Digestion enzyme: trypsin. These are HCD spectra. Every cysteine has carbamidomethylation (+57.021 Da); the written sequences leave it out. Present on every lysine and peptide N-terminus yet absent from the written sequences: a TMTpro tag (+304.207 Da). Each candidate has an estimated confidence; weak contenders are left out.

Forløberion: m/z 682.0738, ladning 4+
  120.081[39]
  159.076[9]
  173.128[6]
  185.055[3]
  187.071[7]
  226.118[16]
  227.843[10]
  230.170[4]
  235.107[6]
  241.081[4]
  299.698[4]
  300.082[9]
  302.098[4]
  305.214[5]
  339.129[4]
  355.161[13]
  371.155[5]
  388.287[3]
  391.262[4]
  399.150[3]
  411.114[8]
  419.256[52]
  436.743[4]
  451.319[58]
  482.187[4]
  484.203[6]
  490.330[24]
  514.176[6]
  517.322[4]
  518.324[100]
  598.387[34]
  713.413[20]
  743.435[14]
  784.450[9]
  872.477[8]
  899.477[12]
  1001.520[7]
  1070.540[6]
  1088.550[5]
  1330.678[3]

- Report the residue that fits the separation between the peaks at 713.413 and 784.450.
  Peak-to-peak difference 71.037; matches alanine (A), residue mass 71.037.

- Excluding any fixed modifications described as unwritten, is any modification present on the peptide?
  Yes, it has phosphorylation on S11.

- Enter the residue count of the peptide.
  Residues: 18.

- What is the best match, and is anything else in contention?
  NVPQEESLEDS(ph)DVDADFK (0.95)

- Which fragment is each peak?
  y1 = 451.319 | y2 = 598.387 | y2(2+) = 299.698 | y3 = 713.413 | y4 = 784.450 | y5 = 899.477 | b1 = 419.256 | b2 = 518.324 | b4 = 743.435 | b5 = 872.477 | b6 = 1001.520 | b7 = 1088.550 | b9 = 1330.678 | b7-H2O = 1070.540 | a1 = 391.262 | a2 = 490.330 | internal-DA-CO = 159.076 | internal-DA = 187.071 | internal-PQ = 226.118 | internal-DAD = 302.098 | internal-PQE = 355.161 | internal-PQEE = 484.203 | imm F = 120.081 | intact tag = 305.214

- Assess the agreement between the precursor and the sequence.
  Error -0.1 ppm vs. calculated m/z 682.0739.

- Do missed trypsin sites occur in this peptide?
  None were missed.